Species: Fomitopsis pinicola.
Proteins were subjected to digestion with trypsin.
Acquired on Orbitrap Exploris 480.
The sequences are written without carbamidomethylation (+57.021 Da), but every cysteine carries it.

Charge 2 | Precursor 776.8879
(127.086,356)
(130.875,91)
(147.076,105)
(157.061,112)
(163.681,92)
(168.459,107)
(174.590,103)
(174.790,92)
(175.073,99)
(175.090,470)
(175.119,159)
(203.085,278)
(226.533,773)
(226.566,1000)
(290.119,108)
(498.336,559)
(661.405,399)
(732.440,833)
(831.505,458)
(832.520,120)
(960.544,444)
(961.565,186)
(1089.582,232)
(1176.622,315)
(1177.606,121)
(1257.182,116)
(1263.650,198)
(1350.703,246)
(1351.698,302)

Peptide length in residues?
The peptide has 14 residues.

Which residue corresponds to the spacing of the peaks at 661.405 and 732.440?
Measured gap 71.035 versus residue mass 71.037: a match to alanine (A).

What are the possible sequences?
1) AMSSSEEVAYPILR (almost certain)

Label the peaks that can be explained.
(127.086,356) [?]
(130.875,91) [?]
(147.076,105) [?]
(157.061,112) [?]
(163.681,92) [?]
(168.459,107) [?]
(174.590,103) [?]
(174.790,92) [?]
(175.073,99) [?]
(175.090,470) [a2]
(175.119,159) [y1]
(203.085,278) [b2]
(226.533,773) [?]
(226.566,1000) [?]
(290.119,108) [b3]
(498.336,559) [y4]
(661.405,399) [y5]
(732.440,833) [y6]
(831.505,458) [y7]
(832.520,120) [?]
(960.544,444) [y8]
(961.565,186) [?]
(1089.582,232) [y9]
(1176.622,315) [y10]
(1177.606,121) [?]
(1257.182,116) [?]
(1263.650,198) [y11]
(1350.703,246) [y12]
(1351.698,302) [y12 M+1]

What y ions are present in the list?
y1, y4, y5, y6, y7, y8, y9, y10, y11 and y12.

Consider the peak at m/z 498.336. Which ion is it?
The peak at m/z 498.336 is y4: the last 4 residues (PILR), charge 1+.

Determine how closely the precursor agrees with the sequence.
Calculated m/z 776.8874 implies an error of +0.6 ppm.

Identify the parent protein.
Dolichyl-diphosphooligosaccharide--protein glycosyltransferase subunit STT3 (DAEQUDRAFT_710531, A0A165QCZ8, Daedalea quercina), residues 616 to 629; number of other genes with the same peptide: 1.